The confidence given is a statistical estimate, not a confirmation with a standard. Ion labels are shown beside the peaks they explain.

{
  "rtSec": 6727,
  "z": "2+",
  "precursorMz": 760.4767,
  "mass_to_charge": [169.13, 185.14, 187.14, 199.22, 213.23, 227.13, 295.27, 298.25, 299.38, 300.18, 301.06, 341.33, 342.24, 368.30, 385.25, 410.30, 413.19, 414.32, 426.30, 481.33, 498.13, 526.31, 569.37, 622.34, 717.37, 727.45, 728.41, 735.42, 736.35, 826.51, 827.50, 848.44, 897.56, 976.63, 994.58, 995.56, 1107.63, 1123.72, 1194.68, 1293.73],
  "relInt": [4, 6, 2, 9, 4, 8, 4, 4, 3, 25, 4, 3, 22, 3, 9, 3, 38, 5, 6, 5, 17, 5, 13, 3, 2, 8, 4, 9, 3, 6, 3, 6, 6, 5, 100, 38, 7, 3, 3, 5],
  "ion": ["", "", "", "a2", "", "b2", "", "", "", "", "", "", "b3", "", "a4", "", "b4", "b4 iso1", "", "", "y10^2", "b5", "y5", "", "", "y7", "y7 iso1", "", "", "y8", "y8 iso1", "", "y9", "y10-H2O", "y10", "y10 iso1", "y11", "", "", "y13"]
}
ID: LLDALPAVGTPVIIK 0.99
Mods: none
Elemental formula: C72H126N16O19
Calculated mass: 1518.9385 Da
Error: +0.2 ppm
Share of listed intensity explained: 75%
Bond coverage: 8 of 14
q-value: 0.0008
Cleavage: one end was not made by the enzyme
Stretches of unproven order: G9-T10, P11-K15

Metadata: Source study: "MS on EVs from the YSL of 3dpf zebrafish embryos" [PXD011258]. The sample was sourced from Danio rerio. Cleaved with trypsin. MS instrument: LTQ Orbitrap | fragmentation: HCD. Fragments were measured at unit resolution, so match them within 0.5 m/z.